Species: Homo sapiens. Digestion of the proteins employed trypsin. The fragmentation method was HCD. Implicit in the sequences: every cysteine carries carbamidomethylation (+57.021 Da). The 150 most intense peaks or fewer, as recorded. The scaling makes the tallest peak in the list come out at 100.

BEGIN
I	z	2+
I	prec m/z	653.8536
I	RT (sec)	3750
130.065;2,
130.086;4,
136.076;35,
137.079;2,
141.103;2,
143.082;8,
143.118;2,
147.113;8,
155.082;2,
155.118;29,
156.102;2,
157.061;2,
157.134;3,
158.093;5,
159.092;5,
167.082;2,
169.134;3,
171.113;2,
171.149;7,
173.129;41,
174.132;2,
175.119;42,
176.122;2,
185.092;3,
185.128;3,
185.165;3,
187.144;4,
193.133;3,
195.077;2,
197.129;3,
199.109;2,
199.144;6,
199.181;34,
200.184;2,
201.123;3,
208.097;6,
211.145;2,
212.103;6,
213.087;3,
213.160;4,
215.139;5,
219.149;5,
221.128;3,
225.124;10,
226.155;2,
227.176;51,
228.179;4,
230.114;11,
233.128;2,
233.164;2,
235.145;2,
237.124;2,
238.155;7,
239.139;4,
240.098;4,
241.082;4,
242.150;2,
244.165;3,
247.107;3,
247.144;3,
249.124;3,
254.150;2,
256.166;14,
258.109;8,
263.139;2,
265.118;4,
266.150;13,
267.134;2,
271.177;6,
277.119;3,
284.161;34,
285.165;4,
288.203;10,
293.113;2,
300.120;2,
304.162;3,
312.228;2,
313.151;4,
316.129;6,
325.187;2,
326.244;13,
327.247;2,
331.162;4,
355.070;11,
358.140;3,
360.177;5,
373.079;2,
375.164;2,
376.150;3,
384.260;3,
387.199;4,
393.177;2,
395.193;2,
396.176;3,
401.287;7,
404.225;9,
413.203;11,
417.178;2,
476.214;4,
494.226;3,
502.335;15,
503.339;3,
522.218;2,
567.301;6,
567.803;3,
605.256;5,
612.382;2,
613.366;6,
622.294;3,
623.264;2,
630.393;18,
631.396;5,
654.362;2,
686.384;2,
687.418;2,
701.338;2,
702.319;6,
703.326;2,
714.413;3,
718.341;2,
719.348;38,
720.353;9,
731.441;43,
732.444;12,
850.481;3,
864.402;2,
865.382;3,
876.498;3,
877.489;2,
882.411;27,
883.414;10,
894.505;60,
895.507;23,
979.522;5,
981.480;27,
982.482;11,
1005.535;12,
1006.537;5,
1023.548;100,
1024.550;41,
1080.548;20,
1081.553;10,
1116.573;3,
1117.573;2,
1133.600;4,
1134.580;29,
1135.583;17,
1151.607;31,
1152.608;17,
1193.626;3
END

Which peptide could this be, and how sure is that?
[+42.0106]-LQEYTQTILR
Estimated confidence: 0.99

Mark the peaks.
175.119	y1
288.203	y2
401.287	y3
502.335	y4
630.393	y5
731.441	y6
894.505	y7
1023.548	y8
1151.607	y9
156.102	b1
284.161	b2
413.203	b3
158.093	y1-17
271.177	y2-17
384.260	y3-17
612.382	y5-18
613.366	y5-17
714.413	y6-17
876.498	y7-18
1005.535	y8-18
1133.600	y9-18
1134.580	y9-17
567.301	y9-18^2
266.150	b2-18
267.134	b2-17
395.193	b3-18
396.176	b3-17
256.166	a2
187.144	int. TI-28
197.129	int. TI-18
199.181	int. IL-28
212.103	int. TQ-18
215.139	int. TI
227.176	int. IL
230.114	int. TQ
237.124	int. YT-28
240.098	int. QE-18
247.107	int. YT-18
258.109	int. QE
265.118	int. YT
293.113	int. EY
313.151	int. TQT-18
331.162	int. TQT
375.164	int. YTQ-18
393.177	int. YTQ
494.226	int. YTQT
522.218	int. QEYT
136.076	imm. Y
137.079	imm. Y iso1
176.122	y1 iso1
200.184	int. IL-28 iso1
228.179	int. IL iso1
285.165	b2 iso1
503.339	y4 iso1
567.803	y9-18^2 iso1
631.396	y5 iso1
732.444	y6 iso1
895.507	y7 iso1
1006.537	y8-18 iso1
1024.550	y8 iso1
1135.583	y9-17 iso1
1152.608	y9 iso1

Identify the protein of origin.
Calretinin (CALB2, P22676), residues 152 to 161.

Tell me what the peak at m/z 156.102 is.
Assignment for m/z 156.102: b1, i.e. the first residue (L), charge 1+.

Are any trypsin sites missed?
None present.

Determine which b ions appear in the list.
b1, b2 and b3.